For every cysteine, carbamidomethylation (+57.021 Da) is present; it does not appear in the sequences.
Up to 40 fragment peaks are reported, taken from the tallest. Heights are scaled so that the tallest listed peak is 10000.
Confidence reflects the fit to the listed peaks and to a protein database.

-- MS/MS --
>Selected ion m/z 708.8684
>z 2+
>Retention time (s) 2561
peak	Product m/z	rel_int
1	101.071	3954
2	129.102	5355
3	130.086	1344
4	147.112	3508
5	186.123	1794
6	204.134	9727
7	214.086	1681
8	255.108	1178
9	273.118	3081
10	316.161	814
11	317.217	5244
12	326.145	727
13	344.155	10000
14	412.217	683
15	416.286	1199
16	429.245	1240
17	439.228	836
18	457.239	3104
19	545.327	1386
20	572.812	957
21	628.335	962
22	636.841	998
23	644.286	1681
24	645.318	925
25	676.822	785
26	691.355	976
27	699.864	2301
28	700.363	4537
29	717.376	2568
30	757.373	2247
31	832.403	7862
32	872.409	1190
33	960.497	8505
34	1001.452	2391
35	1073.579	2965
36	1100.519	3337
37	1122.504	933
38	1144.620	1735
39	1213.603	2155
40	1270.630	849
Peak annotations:
y1 147.112
y2 204.134
y3 317.217
y4 416.286
y5 545.327
y7 717.376
y8 832.403
y9 960.497
y10 1073.579
y11 1144.620
y11²⁺ 572.812
y12²⁺ 636.841
b3 273.118
b4 344.155
b5 457.239
b7 700.363
b9 872.409
b10 1001.452
b11 1100.519
b12 1213.603
b13 1270.630
y1-H2O 129.102
y1-NH3 130.086
y2-H2O 186.123
y12-NH3²⁺ 628.335
b3-H2O 255.108
b4-H2O 326.145
b5-H2O 439.228
a4 316.161
a5 429.245
precursor-H2O²⁺ 699.864
immonium Q 101.071
Best match: GSQAIKN[Deamidated]GDEVLGK 99%
PTMs: deamidation on N7
Chemical formula: C59H101N17O23
Calculated mass: 1415.7256 Da
Error: -2.4 ppm
Matched intensity: 91%
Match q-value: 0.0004
From protein: Protein RecA (recA, A0A139KLR0)
Location: 241-254
Measured neutral mass: 1415.722 Da
Order not fixed by the main ion series: G1-S2, G8-D9

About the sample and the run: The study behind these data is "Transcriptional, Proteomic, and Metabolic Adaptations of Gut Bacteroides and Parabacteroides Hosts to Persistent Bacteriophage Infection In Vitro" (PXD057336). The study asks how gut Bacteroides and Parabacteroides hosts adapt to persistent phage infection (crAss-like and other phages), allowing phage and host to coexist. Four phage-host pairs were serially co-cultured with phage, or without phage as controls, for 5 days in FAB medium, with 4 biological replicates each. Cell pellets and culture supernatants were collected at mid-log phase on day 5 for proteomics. Proteolysis was carried out with trypsin. Peptides were fragmented with HCD and the spectra were recorded on Orbitrap Exploris 480.